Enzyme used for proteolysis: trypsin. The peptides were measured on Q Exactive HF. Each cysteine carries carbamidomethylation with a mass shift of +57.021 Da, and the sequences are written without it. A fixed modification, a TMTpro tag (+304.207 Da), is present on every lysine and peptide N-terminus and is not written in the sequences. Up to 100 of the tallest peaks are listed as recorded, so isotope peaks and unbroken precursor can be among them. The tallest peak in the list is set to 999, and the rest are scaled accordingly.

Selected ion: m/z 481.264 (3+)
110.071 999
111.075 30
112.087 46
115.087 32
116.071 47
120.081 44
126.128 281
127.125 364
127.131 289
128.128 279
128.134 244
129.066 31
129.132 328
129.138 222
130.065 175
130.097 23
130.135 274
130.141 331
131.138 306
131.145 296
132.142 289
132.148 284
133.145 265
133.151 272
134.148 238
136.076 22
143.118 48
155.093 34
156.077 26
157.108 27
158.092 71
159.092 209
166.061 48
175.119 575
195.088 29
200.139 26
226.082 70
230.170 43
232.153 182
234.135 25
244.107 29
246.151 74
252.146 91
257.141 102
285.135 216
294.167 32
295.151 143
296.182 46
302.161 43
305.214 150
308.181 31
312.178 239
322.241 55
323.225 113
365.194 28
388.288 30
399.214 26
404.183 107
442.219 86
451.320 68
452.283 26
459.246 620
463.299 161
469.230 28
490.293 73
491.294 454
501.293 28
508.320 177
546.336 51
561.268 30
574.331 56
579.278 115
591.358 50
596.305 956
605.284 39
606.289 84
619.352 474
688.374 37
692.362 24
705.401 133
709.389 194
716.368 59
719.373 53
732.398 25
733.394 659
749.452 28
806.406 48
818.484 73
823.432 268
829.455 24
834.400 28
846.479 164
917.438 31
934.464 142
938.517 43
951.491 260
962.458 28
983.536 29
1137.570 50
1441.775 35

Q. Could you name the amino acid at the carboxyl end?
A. Residue: arginine (R).

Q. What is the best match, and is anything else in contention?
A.
1) WQNIHFHR | 0.99

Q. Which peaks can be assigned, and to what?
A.
110.071 → imm. H
111.075 → imm. H 13C
112.087 → imm. R-NH3
120.081 → imm. F
126.128 → reporter ion
127.125 → reporter ion
127.131 → reporter ion
128.128 → reporter ion
128.134 → reporter ion
129.132 → reporter ion
129.138 → reporter ion
130.135 → reporter ion
130.141 → reporter ion
131.138 → reporter ion
131.145 → reporter ion
132.142 → reporter ion
132.148 → reporter ion
133.145 → reporter ion
133.151 → reporter ion
134.148 → reporter ion
157.108 → y1-H2O
158.092 → y1-NH3
159.092 → imm. W
175.119 → y1
257.141 → int(HF-CO)
285.135 → int(HF)
294.167 → y2-H2O
295.151 → y2-NH3
305.214 → whole tag
312.178 → y2
365.194 → int(NIH)
442.219 → y3-NH3
459.246 → y3
463.299 → a1
491.294 → b1
579.278 → y4-NH3
591.358 → a2
596.305 → y4
619.352 → b2
692.362 → y5-NH3
705.401 → a3
709.389 → y5
716.368 → b3-NH3
733.394 → b3
806.406 → y6-NH3
818.484 → a4
823.432 → y6
829.455 → b4-NH3
846.479 → b4
934.464 → y7-NH3
951.491 → y7
983.536 → b5
1441.775 → prec

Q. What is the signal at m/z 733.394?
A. m/z 733.394 corresponds to b3, i.e. the first 3 residues (WQN), charge 1+.